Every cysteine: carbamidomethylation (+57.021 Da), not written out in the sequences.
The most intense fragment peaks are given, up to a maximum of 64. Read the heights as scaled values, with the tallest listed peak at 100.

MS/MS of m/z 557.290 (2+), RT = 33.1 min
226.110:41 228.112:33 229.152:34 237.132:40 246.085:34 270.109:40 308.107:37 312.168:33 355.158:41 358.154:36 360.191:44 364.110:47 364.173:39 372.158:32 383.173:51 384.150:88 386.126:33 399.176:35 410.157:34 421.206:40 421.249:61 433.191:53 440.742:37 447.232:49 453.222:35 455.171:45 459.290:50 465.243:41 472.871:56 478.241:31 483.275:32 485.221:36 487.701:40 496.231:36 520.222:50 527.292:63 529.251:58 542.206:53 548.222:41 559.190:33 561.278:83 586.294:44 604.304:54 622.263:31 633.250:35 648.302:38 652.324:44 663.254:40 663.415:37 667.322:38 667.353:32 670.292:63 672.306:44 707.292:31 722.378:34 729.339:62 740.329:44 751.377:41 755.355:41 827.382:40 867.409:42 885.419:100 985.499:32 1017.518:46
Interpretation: KSFFCSKPL (0.90)
Modified residues: only the fixed ones
Chemical formula: C52H80N12O13S
Calculated mass: 1112.5689 Da
Share of listed intensity explained: 13%
Cleavages seen: 4 of 8
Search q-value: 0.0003
Precursor neutral mass: 1112.565 Da
Order not fixed by the main ion series: K1-F3, S6-K7, P8-L9
Explained peaks: 885.42 b_7, 670.29 b_5, 604.30 y_5, 586.29 y_5-H2O, 867.41 b_7-H2O, 751.38 y_6, 229.15 y_2

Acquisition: Digestion protease: trypsin. Run on timsTOF Pro.